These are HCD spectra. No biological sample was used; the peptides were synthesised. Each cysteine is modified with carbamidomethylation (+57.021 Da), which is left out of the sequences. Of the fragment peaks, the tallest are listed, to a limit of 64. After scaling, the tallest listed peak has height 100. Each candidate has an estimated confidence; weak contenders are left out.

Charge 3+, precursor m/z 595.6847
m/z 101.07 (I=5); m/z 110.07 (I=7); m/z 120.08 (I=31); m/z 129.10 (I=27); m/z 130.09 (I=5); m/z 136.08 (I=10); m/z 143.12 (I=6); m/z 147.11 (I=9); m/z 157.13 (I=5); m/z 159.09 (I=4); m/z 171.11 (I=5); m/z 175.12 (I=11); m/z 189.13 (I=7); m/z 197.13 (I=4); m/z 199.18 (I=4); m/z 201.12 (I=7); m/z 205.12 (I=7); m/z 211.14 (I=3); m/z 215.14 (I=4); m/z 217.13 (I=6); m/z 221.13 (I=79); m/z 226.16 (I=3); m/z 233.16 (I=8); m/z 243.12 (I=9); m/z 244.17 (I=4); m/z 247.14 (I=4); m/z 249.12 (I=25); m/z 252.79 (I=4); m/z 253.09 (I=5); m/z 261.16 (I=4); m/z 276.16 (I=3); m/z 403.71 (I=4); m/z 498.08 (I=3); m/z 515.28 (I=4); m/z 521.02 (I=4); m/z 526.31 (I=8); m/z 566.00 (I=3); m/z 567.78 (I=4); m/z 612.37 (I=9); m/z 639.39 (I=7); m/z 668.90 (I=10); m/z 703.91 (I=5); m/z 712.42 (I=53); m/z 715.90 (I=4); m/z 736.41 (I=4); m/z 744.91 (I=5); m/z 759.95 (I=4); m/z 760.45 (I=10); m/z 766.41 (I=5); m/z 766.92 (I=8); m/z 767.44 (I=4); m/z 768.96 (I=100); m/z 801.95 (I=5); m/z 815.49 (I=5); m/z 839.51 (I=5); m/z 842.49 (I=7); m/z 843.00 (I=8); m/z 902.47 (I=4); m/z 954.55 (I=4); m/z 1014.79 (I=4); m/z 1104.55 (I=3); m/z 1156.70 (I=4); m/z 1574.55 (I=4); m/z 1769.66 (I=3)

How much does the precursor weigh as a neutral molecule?
It is 1784.032 Da, since (m/z − 1.00728) × 3 gives that value.

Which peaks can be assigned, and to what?
768.96 -> y13(2+) | 221.13 -> a2 | 712.42 -> y12(2+) | 120.08 -> imm F | 249.12 -> b2 | 175.12 -> y1 | 668.90 -> y11(2+) | 760.45 -> y13-17(2+) | 612.37 -> y10(2+) | 233.16 -> int(FL-28) | 526.31 -> y4 | 843.00 -> y14(2+) M+1 | 842.49 -> y14(2+) | 639.39 -> y5 | 110.07 -> imm H | 201.12 -> int(LS) | 839.51 -> y7 | 703.91 -> y12-17(2+) | 261.16 -> int(FL) | 197.13 -> int(LT-18) | 759.95 -> y13-18(2+) | 215.14 -> int(LT) | 515.28 -> b9-18(2+) | 954.55 -> y8

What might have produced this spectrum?
TFLSILRDTVLTHLR (99%)

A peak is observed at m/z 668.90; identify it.
That peak, m/z 668.90, is y11(2+): the last 11 residues (ILRDTVLTHLR), charge 2+.

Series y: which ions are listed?
y1, y4, y5, y7, y8, y10, y11, y12, y13 and y14.